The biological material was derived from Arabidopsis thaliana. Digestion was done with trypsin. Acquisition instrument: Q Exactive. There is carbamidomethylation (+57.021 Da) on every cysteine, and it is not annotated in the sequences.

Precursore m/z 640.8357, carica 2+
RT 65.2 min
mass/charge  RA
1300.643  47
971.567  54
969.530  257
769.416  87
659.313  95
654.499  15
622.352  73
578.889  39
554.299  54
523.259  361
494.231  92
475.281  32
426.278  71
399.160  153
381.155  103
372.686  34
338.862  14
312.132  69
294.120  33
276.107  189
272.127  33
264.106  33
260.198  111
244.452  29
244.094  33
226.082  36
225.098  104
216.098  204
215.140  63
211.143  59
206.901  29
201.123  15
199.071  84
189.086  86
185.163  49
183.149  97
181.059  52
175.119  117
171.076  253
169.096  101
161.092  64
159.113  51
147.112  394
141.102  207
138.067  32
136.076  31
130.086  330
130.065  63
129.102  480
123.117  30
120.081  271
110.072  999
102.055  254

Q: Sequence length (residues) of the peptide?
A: Number of residues: 11.

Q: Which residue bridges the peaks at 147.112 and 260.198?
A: The step is 113.086; leucine or isoleucine (L/I) has residue mass 113.084 and matches it.

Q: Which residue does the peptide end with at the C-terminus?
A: K, that is, lysine.

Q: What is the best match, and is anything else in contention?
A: SSHSIFFNTLK
Est. probability: 99%

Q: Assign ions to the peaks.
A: imm. H = 110.072 | imm. F = 120.081 | y1-H2O = 129.102 | y1-NH3 = 130.086 | y1 = 147.112 | internal SI = 201.123 | internal TL = 215.140 | internal NT = 216.098 | internal SH = 225.098 | y2 = 260.198 | b3-H2O = 294.120 | b3 = 312.132 | b4-H2O = 381.155 | b4 = 399.160 | y4 = 475.281 | b5-H2O = 494.231 | y5 = 622.352 | b6 = 659.313 | y6 = 769.416 | y8 = 969.530